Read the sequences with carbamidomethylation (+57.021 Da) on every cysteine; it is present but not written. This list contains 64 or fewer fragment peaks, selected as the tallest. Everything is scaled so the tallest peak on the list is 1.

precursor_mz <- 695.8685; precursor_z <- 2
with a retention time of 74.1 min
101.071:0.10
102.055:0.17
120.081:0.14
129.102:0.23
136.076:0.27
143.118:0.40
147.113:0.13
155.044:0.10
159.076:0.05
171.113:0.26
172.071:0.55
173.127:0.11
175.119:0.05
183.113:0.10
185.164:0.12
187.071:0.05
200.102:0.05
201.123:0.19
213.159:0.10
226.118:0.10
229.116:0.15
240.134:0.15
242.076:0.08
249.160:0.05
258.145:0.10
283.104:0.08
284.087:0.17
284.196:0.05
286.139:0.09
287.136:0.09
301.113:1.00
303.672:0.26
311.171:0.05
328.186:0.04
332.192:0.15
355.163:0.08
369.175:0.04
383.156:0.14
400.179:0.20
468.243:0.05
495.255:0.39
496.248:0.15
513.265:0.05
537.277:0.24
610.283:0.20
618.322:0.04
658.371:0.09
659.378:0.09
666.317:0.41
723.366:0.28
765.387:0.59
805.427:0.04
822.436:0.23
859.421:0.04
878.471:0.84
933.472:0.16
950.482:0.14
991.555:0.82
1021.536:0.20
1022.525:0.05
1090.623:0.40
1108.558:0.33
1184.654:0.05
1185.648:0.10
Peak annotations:
| m/z | ion |
|---|---|
| 102.055 | imm(E) |
| 120.081 | imm(F) |
| 155.044 | b2-NH3 |
| 159.076 | int GE-CO |
| 172.071 | b2 |
| 185.164 | int VL-CO |
| 187.071 | int GE |
| 201.123 | int EV-CO |
| 213.159 | int VL |
| 229.116 | int EV |
| 283.104 | b3-H2O |
| 284.087 | b3-NH3 |
| 286.139 | int GEV |
| 301.113 | b3 |
| 383.156 | b4-NH3 |
| 400.179 | b4 |
| 495.255 | b5-H2O |
| 513.265 | b5 |
| 537.277 | y4 |
| 666.317 | y5 |
| 765.387 | y6 |
| 878.471 | y7 |
| 991.555 | y8 |
| 1090.623 | y9 |
Rank 1: NGEVLLVENTRF - high, 99%
Calculated mass: 1389.7252 Da
Error: -2.0 ppm
Backbone bonds with an ion: 7 of 11
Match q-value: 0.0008
Precursor neutral mass: 1389.722 Da
Order not shown by the fragments: N1-G2, N9-F12

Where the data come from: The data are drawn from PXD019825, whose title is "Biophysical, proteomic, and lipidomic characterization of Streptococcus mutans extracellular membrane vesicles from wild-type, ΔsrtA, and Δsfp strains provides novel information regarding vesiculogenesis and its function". Sample: Streptococcus mutans serotype C. Sample details: material: cytoplasmic membrane; medium: Terleckyj defined medium; genotype: wild type. Protease: trypsin. These spectra were measured on Q Exactive HF.